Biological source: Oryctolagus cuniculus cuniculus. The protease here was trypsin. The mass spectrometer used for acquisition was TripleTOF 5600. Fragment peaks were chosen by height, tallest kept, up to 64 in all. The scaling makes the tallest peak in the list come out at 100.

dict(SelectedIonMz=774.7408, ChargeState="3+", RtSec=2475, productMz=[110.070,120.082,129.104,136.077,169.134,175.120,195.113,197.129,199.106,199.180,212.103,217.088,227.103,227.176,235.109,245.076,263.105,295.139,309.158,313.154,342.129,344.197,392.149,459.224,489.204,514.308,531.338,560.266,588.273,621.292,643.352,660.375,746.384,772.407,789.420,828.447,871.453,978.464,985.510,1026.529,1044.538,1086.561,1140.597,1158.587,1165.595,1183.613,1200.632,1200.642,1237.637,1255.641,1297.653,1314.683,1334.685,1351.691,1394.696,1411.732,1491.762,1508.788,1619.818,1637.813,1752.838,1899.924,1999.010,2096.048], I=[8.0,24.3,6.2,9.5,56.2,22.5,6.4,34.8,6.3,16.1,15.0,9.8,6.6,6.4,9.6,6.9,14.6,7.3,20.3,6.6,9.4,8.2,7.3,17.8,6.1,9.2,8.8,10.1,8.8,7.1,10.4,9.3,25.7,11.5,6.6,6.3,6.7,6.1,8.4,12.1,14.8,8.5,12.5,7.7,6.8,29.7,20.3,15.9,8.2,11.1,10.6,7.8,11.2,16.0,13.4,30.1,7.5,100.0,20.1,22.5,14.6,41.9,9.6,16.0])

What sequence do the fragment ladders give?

Precursor: m/z 774.7408; charge: 3+; neutral mass: 2321.201 Da.

y series, read from the C-terminus, beginning at water plus a proton (19.018):
y1 175.120: +156.102 = R
y ion 531.338: +356.218 = unidentified residues
y ion 660.375: +129.037 = E
y ion 789.420: +129.045 = E
y ion 1200.632: +411.212 = unidentified residues
y ion 1314.683: +114.051 = N
y ion 1411.732: +97.049 = P
y ion 1508.788: +97.056 = P
y ion 1637.813: +129.025 = E
y ion 1752.838: +115.025 = D
y ion 1899.924: +147.086 = F
y ion 1999.010: +99.086 = V
y ion 2096.048: +97.038 = P
Difference between MH+ and the last y ion: 226.16 = perhaps L/I + L/I

Reading, N- to C-terminus: {226.16}PVFDEPPN{411.212}EE{356.218}R (unresolved stretches are given as masses).

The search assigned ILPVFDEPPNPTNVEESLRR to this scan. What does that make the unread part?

- IL: calculated 226.168, observed 226.16
- PTNV: calculated 411.212, observed 411.212
- SLR: calculated 356.217, observed 356.218
Total: 2321.202 Da calculated, 2321.201 Da from the precursor.

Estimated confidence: confident
Ions assigned: y13 = 1508.788, internal-PV-CO = 169.134, y16 = 1899.924, internal-PV = 197.129, y12 = 1411.732, y10-NH3 = 1183.613, y13-NH3^2+ = 746.384, immonium F = 120.082, y14 = 1637.813, y1 = 175.120, internal-PPN = 309.158, y10 = 1200.632, y14-H2O = 1619.818, internal-PVFD = 459.224, a2 = 199.180, y18 = 2096.048, internal-PN = 212.103, internal-FD = 263.105, y15 = 1752.838, y12-NH3 = 1394.696, y6-NH3 = 772.407, y11-NH3 = 1297.653, y5-NH3 = 643.352, y17 = 1999.010, internal-FD-CO = 235.109, internal-DEP = 342.129, y5 = 660.375, y4-NH3 = 514.308, y4 = 531.338, y9-NH3 = 1086.561, y8-NH3 = 985.510, internal-PVF = 344.197, y11 = 1314.683, y13-NH3 = 1491.762, internal-NPT-H2O = 295.139, internal-FDE = 392.149, internal-DE = 245.076, y7-NH3 = 871.453, internal-NPT = 313.154, internal-EP = 227.103, y6 = 789.420, b2 = 227.176, internal-PP = 195.113, internal-PT = 199.106